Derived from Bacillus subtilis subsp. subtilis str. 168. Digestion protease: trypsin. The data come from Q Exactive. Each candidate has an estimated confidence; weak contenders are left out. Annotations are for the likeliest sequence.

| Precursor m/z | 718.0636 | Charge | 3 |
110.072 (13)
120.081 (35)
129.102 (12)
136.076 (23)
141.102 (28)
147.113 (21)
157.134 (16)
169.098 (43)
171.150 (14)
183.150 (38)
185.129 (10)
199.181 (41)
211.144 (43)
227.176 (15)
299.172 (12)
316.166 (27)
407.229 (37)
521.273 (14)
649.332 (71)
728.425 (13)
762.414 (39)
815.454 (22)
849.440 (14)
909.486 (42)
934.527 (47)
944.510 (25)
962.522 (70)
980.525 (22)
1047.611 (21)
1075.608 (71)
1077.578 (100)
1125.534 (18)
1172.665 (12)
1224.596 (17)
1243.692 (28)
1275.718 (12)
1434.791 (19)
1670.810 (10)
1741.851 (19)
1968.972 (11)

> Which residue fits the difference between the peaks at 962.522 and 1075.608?
The interval measures 113.086 and matches leucine or isoleucine (L/I), residue mass 113.084.

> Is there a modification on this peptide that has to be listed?
The answer is no.

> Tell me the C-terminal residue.
Lysine, written K.

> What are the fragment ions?
110.072 H immonium; 120.081 F immonium; 129.102 y(1)-H2O; 136.076 Y immonium; 141.102 internal PA-CO; 147.113 y(1); 169.098 internal PA; 183.150 internal LP-CO; 199.181 a(2); 211.144 internal LP; 227.176 b(2); 316.166 internal PAF; 407.229 y(3); 521.273 y(4); 649.332 y(6); 728.425 b(6); 762.414 y(7); 815.454 b(7); 909.486 y(8); 934.527 a(8); 944.510 b(8)-H2O; 962.522 b(8); 980.525 y(9); 1047.611 a(9); 1075.608 b(9); 1077.578 y(10); 1172.665 b(10); 1243.692 b(11)

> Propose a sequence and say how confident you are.
IINIHHSFLPAFIGANPYK
Confidence: 99%